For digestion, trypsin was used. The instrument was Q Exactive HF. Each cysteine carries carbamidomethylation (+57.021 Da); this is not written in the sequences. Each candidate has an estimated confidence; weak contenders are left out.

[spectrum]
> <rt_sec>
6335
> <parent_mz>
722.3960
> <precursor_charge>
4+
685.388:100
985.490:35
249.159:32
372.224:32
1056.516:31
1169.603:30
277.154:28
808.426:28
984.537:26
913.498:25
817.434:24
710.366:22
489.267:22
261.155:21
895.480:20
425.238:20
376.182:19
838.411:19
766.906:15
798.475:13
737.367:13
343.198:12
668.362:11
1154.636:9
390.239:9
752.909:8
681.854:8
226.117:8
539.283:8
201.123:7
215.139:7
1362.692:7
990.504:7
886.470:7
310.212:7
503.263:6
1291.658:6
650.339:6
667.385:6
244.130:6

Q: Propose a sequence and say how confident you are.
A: LKDLGYYHSTLAGLTVGIADIPVIDNK
Confidence in the match: 99%

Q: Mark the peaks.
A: 201.123 int. TV; 215.139 int. TL; 244.130 y2-NH3; 261.155 y2; 310.212 int. IPV; 343.198 y6²⁺; 376.182 y3; 425.238 int. DIPV; 489.267 y4; 539.283 int. PVIDN; 667.385 y6-H2O; 668.362 y6-NH3; 681.854 b12²⁺; 685.388 y6; 710.366 b13²⁺; 766.906 b14²⁺; 798.475 y7; 808.426 b15-H2O²⁺; 817.434 b15²⁺; 886.470 b17-H2O²⁺; 895.480 b17²⁺; 913.498 y8; 984.537 y9; 990.504 b8; 1154.636 y11; 1291.658 b11; 1362.692 b12
Apparently also in the isolation window: YLLAFTSFMPQK/2 at m/z 723.38, with 277.154 b2; 372.224 y3; 390.239 b3; 503.263 y4; 737.367 y6; 838.411 y7; 1056.516 y9; 1169.603 y10